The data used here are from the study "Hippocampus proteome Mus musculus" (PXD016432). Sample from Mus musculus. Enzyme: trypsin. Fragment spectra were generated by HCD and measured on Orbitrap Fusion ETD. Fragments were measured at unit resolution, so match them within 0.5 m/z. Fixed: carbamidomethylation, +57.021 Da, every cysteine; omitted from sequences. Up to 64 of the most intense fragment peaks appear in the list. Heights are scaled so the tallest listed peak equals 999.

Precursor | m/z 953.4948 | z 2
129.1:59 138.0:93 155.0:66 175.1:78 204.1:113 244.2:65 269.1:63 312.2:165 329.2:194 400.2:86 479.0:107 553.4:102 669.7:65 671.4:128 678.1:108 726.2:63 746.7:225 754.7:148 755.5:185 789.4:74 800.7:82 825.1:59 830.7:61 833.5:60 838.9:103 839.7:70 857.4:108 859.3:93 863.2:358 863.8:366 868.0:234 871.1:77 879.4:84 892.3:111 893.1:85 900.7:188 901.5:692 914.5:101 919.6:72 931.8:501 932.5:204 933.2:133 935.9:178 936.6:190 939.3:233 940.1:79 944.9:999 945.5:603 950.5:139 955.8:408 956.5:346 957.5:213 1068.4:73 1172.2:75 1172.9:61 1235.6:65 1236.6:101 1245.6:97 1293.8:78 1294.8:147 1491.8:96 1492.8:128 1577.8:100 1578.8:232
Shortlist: {"ATGPAPGPSVDRETVAAPGR": 0.90}
Mods: none
Calculated mass: 1904.9704 Da
Precursor error: +2.4 ppm
Explained intensity: 31%
Bonds covered: 8 of 19
Protein match: Microtubule-associated protein 6 (Map6, Q7TSJ2)
Protein's organism: Mus musculus
Measured neutral mass: 1904.975 Da
Residues the ladder does not order: A1-G3, P4-G7, P8-D11, T14-A16, P18-G19
Identified fragments: 155.0: b2-H2O, 175.1: y1, 312.2: y3-NH3, 329.2: y3, 400.2: y4, 553.4: y6-NH3, 671.4: y7, 678.1: y13(2+), 789.4: b17(2+), 800.7: y8, 838.9: y17(2+), 932.5: b11-H2O, 944.9: precursor-H2O(2+), 950.5: b11, 956.5: y9, 957.5: y9 iso1, 1235.6: b13, 1491.8: y15-NH3, 1577.8: b17